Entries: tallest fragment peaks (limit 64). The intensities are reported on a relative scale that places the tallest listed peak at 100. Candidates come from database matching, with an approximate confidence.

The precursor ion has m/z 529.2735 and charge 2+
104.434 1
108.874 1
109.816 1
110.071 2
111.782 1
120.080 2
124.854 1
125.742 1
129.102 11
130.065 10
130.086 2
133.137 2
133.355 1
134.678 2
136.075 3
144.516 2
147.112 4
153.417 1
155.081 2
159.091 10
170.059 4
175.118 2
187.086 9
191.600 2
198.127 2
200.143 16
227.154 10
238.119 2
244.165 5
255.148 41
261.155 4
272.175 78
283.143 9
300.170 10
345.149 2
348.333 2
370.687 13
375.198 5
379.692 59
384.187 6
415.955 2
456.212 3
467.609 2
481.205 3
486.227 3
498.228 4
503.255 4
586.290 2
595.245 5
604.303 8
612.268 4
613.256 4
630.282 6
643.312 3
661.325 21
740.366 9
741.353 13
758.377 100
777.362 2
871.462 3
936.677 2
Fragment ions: 147.112 y(1) +K, 261.155 y(2) +N, 375.198 y(3) +N, 503.255 y(4) +Q, 604.303 y(5) +T, 661.325 y(6) +G, 758.377 y(7) +P, 379.692 y(7)²⁺, 871.462 y(8) +L, 300.170 b(2) +WL, 129.102 y(1)-H2O, 130.086 y(1)-NH3, 486.227 y(4)-NH3, 586.290 y(5)-H2O, 643.312 y(6)-H2O, 740.366 y(7)-H2O, 741.353 y(7)-NH3, 370.687 y(7)-H2O²⁺, 272.175 a(2), 155.081 int(PG), 384.187 int(PGTQ), 498.228 int(PGTQN), 612.268 int(PGTQNN), 159.091 imm W
Shortlist:
* WLPGTQNNK (99%)
PTMs: none
Molecular formula: C47H72N14O14
Theoretical neutral mass: 1056.5352 Da
Precursor mass error: -2.6 ppm
Intensity explained: 70%
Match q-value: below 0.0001
Species: Flavobacterium johnsoniae
Order not fixed by the main ion series: none

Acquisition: The sample comes from Flavobacterium johnsoniae UW101. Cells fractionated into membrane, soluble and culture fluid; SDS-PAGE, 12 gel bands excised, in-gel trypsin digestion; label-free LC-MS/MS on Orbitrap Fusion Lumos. Experimental condition: strain: UW101; extract: SDS-PAGE gel bands, trypsin digest. The digesting enzyme was trypsin. Instrument used: Orbitrap Fusion Lumos.